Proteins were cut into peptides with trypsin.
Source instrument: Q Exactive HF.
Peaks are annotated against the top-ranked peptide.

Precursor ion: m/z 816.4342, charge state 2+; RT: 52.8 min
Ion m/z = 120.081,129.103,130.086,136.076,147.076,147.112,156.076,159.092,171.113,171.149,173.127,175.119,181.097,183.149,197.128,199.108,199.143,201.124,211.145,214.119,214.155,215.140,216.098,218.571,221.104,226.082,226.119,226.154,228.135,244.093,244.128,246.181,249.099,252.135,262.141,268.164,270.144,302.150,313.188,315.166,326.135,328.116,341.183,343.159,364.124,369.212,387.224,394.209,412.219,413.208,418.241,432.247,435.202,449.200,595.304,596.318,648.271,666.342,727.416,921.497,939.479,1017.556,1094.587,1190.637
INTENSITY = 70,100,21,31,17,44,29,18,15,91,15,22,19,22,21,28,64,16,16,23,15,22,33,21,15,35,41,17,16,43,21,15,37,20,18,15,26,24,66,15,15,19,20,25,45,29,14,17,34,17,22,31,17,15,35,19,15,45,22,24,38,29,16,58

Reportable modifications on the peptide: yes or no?
Negative.

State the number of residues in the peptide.
Peptide length = 16 residues.

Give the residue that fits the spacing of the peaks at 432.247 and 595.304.
Subtraction gives 163.057, which matches the residue mass of tyrosine (Y) (163.063).

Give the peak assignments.
y1 147.112
y2 262.141
y4 432.247
y5 595.304
y6 666.342
y9 921.497
y12 1190.637
b2 199.143
b3 313.188
y1-H2O 129.103
y1-NH3 130.086
y2-H2O 244.128
a2 171.149
internal AAA 214.119
internal PTA-H2O 252.135
internal PTA 270.144
internal TAAA 315.166
internal PTAA 341.183
internal VNE 343.159
internal PTAAA 412.219
internal YGLD 449.200
imm(Y) 136.076

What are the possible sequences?
VVNEPTAAAIAYGLDK 99%